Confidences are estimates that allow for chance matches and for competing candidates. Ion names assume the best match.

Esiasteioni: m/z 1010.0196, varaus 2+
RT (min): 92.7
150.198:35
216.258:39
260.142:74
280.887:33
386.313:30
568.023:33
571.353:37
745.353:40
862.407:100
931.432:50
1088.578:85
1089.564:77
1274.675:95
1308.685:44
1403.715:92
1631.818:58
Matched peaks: 862.41 -> y7; 1088.58 -> y9 +LI; 1274.68 -> y11 +SV; 1403.72 -> y12 +E; 1631.82 -> y14 +DI; 260.14 -> b2 +MK; 745.35 -> b6
Best candidate: MKQDIESVLISEEEIQK
Probability correct: 0.90
Runners-up: n/a
Chemical formula: C86H147N21O32S | Mass error: +0.2 ppm | Share of listed intensity explained: 59% | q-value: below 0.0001 | Protein match: Hypoxanthine phosphoribosyltransferase (BATR1942_18950, A0ABN3ZKK4) | Species: Bacillus atrophaeus | Observed mass: 2018.025 Da | Order taken from the database: M1-K2, D4-I5, S7-V8, S11-K17

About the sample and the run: Material from Bacillus atrophaeus ATCC 9372 was analysed. Recorded for this sample: strain: ATCC 9372; material: spores; extract: SDS-PAGE single band, trypsin digest. Proteins were cut into peptides with trypsin. The mass spectrometer used for acquisition was Q Exactive HF.